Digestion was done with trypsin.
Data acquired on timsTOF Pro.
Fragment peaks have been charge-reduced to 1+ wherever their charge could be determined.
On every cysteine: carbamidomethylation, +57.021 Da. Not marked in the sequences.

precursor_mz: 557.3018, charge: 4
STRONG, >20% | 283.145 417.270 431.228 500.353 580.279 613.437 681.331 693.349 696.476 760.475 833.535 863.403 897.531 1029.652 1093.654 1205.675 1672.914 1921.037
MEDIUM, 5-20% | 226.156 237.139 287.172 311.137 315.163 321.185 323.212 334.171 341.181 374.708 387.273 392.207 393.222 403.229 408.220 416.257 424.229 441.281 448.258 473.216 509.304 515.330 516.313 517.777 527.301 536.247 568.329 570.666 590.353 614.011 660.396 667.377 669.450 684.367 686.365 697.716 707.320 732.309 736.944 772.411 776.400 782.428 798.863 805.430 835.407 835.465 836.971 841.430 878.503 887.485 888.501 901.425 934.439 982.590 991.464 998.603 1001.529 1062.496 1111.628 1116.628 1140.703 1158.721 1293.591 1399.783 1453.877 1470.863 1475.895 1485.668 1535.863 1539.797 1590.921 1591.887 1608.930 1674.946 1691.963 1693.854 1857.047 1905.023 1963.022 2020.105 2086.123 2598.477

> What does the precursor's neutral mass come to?
Taking the proton mass 1.00728 off the m/z and then multiplying by 4 gives 2225.178 Da.

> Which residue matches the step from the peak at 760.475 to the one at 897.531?
A difference of 137.056 is observed; it matches histidine (H), residue mass 137.059.

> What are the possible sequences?
AAYFTHSNLQPVHM(ox)ILVLR [99%]

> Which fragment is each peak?
387.273 (y3), 500.353 (y4), 613.437 (y5), 760.475 (y6), 897.531 (y7), 1093.654 (y9), 1535.863 (y13), 1672.914 (y14), 836.971 (y14^2), 887.485 (y15^2), 1921.037 (y16), 696.476 (y6-CH4SO), 833.535 (y7-CH4SO), 1029.652 (y9-CH4SO), 1608.930 (y14-CH4SO), 1857.047 (y16-CH4SO), 2020.105 (y17-CH4SO), 536.247 (b5-H2O), 798.863 (b14-NH3^2), 315.163 (int(SNL)), 473.216 (int(FTHS))

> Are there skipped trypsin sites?
No.

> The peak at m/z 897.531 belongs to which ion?
The peak at m/z 897.531 is the ion y7, which here means the last 7 residues (HMILVLR), charge 1+.

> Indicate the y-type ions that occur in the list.
y3, y4, y5, y6, y7, y9, y13, y14, y15 and y16.